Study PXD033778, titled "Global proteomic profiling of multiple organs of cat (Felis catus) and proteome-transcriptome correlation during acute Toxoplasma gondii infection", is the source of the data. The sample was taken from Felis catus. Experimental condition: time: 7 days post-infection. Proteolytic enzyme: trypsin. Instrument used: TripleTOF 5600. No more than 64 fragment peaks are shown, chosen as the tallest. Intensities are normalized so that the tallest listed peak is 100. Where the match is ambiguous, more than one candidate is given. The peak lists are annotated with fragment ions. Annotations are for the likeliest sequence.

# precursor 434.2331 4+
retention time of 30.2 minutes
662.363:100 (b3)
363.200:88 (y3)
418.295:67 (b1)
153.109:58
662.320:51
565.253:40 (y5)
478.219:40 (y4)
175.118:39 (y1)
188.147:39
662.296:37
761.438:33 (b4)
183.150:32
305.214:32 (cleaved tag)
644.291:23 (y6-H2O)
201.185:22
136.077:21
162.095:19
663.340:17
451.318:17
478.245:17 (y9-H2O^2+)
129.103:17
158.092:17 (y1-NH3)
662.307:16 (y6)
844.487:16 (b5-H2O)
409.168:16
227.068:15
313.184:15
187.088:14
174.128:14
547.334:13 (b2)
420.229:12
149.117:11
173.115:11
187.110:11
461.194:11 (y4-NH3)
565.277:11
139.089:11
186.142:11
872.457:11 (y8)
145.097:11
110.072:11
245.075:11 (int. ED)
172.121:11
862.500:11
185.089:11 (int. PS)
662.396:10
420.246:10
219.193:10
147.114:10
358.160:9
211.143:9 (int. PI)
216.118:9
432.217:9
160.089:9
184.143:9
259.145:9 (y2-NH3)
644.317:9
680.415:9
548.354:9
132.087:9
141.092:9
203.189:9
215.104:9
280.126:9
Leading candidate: [+304.2054]-IEDVTPIPSDSTR - near certain
Calculated monoisotopic mass: 1732.9150 Da | Error: -6.7 ppm | Matched intensity: 47% | Taxon: Felis catus